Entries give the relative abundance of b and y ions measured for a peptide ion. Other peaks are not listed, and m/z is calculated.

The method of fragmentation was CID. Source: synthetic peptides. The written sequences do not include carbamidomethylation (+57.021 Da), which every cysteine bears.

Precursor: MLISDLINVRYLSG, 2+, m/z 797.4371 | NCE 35
mass=1462.826, height=1 y(13)
mass=1431.803, height=4 b(12)
mass=1318.719, height=10 b(11)
mass=1155.655, height=23 b(10)
mass=1149.626, height=25 y(10)
mass=1034.599, height=7 y(9)
mass=999.554, height=34 b(9)
mass=921.515, height=26 y(8)
mass=900.486, height=17 b(8)
mass=808.431, height=46 y(7)
mass=786.443, height=31 b(7)
mass=759.921, height=100 b(13)^2+
mass=731.917, height=8 y(13)^2+
mass=716.405, height=74 b(12)^2+
mass=694.388, height=34 y(6)
mass=673.359, height=15 b(6)
mass=659.863, height=87 b(11)^2+
mass=595.320, height=58 y(5)
mass=578.331, height=22 b(10)^2+
mass=560.275, height=8 b(5)
mass=517.803, height=1 y(9)^2+
mass=461.261, height=1 y(8)^2+
mass=445.248, height=16 b(4)
mass=439.219, height=6 y(4)
mass=404.719, height=2 y(7)^2+
mass=276.155, height=2 y(3)
mass=245.132, height=1 b(2)

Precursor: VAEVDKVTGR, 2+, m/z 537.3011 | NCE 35
mass=974.527, height=3 y(9)
mass=903.489, height=25 y(8)
mass=899.483, height=3 b(9)
mass=842.462, height=3 b(8)
mass=774.447, height=40 y(7)
mass=741.414, height=11 b(7)
mass=675.378, height=74 y(6)
mass=642.346, height=6 b(6)
mass=560.352, height=54 y(5)
mass=514.251, height=17 b(5)
mass=487.767, height=100 y(9)^2+
mass=452.248, height=85 y(8)^2+
mass=450.245, height=1 b(9)^2+
mass=432.257, height=40 y(4)
mass=421.735, height=1 b(8)^2+
mass=399.224, height=9 b(4)
mass=387.727, height=20 y(7)^2+
mass=371.211, height=9 b(7)^2+
mass=338.193, height=6 y(6)^2+
mass=333.188, height=28 y(3)
mass=300.155, height=34 b(3)
mass=280.679, height=5 y(5)^2+
mass=232.140, height=6 y(2)
mass=175.119, height=4 y(1)
mass=171.113, height=15 b(2)

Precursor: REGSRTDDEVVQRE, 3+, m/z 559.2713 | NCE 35
mass=1090.501, height=1 y(9)
mass=989.453, height=2 y(8)
mass=874.427, height=36 y(7)
mass=760.353, height=23 y(13)^2+
mass=759.400, height=37 y(6)
mass=695.831, height=8 y(12)^2+
mass=687.353, height=7 b(6)
mass=686.826, height=9 b(12)^2+
mass=630.357, height=15 y(5)
mass=623.805, height=7 y(10)^2+
mass=622.797, height=8 b(11)^2+
mass=573.263, height=9 b(10)^2+
mass=531.289, height=11 y(4)
mass=523.729, height=16 b(9)^2+
mass=495.230, height=1 y(8)^2+
mass=459.207, height=86 b(8)^2+
mass=432.220, height=5 y(3)
mass=430.204, height=3 b(4)
mass=401.694, height=100 b(7)^2+
mass=380.203, height=2 y(6)^2+
mass=344.180, height=2 b(6)^2+
mass=343.172, height=1 b(3)
mass=304.162, height=2 y(2)
mass=293.656, height=5 b(5)^2+
mass=286.151, height=2 b(2)

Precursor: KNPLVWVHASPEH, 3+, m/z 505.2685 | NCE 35
mass=1061.516, height=4 y(9)
mass=962.448, height=11 y(8)
mass=837.498, height=10 b(7)
mass=776.369, height=5 y(7)
mass=738.430, height=7 b(6)
mass=693.352, height=100 y(12)^2+
mass=679.864, height=19 b(12)^2+
mass=677.300, height=22 y(6)
mass=636.330, height=77 y(11)^2+
mass=615.343, height=4 b(11)^2+
mass=587.804, height=14 y(10)^2+
mass=566.817, height=11 b(10)^2+
mass=552.350, height=12 b(5)
mass=540.241, height=18 y(5)
mass=531.262, height=8 y(9)^2+
mass=523.301, height=10 b(9)^2+
mass=487.782, height=22 b(8)^2+
mass=481.728, height=15 y(8)^2+
mass=469.204, height=16 y(4)
mass=453.282, height=4 b(4)
mass=419.253, height=4 b(7)^2+
mass=388.688, height=4 y(7)^2+
mass=382.172, height=14 y(3)
mass=339.154, height=21 y(6)^2+
mass=285.119, height=1 y(2)
mass=243.145, height=5 b(2)
mass=227.145, height=4 b(4)^2+
mass=156.077, height=8 y(1)

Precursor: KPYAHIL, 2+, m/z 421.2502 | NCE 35
mass=713.398, height=53 y(6)
mass=710.398, height=7 b(6)
mass=616.345, height=10 y(5)
mass=597.314, height=100 b(5)
mass=460.255, height=3 b(4)
mass=453.282, height=3 y(4)
mass=389.218, height=4 b(3)
mass=382.245, height=4 y(3)
mass=357.203, height=14 y(6)^2+
mass=355.703, height=91 b(6)^2+
mass=308.676, height=2 y(5)^2+
mass=299.161, height=23 b(5)^2+
mass=245.186, height=23 y(2)
mass=226.155, height=4 b(2)
mass=132.102, height=1 y(1)